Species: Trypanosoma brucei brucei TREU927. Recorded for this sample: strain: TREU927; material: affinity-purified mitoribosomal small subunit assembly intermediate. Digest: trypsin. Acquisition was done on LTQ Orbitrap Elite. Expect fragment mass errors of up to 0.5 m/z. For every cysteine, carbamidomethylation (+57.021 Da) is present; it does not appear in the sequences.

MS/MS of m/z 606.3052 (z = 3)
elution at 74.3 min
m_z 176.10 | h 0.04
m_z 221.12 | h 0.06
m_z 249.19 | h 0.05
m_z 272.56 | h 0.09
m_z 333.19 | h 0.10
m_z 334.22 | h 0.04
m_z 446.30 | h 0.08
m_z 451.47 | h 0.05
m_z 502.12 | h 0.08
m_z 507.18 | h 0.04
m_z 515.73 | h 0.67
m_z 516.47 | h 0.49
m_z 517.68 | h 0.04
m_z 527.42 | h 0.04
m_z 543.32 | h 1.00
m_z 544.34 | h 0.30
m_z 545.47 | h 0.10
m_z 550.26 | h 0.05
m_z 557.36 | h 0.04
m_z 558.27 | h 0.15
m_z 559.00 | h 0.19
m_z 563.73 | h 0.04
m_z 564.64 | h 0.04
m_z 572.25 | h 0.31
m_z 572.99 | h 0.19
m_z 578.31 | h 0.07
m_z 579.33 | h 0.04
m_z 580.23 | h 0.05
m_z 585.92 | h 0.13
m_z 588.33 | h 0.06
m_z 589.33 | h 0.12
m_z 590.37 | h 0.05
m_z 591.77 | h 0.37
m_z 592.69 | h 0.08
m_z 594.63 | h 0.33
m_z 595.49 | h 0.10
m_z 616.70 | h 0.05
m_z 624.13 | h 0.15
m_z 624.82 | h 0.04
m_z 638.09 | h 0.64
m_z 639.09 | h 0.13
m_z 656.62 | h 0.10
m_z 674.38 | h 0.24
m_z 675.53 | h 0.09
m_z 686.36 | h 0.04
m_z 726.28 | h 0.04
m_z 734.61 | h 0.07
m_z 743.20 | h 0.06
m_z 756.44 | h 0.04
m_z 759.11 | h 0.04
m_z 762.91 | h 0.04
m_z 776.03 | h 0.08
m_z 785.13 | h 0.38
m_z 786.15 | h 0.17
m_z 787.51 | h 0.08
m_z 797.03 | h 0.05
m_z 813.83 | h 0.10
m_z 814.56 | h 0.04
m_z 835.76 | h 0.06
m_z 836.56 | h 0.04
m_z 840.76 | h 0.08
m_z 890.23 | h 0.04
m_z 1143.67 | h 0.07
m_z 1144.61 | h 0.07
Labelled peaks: none made
Putative peptide: unknown
Measured neutral mass: 1815.894 Da